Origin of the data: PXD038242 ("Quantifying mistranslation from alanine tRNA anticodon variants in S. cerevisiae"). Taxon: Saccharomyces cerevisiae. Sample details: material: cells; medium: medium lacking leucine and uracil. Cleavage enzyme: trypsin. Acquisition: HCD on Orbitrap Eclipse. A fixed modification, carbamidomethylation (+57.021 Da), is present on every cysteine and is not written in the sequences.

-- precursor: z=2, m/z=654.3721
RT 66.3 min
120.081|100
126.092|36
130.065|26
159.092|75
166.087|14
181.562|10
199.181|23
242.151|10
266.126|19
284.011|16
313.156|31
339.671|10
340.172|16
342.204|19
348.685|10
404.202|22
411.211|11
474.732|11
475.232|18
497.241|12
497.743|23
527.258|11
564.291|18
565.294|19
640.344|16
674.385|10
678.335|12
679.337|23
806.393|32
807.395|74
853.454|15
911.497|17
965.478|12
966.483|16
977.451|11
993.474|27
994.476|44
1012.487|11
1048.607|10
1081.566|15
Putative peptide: LLDINVLK[Acetyl]SHN
Confidence: high, 90%
Precursor neutral mass: 1306.730 Da; Cleavage: one end was not made by the enzyme
Fragment matches:
mz,ion
126.092,imm K(ac)-NH3
199.181,a(2)
342.204,b(3)
527.258,y(4)
640.344,y(5)
853.454,y(7)
1081.566,y(9)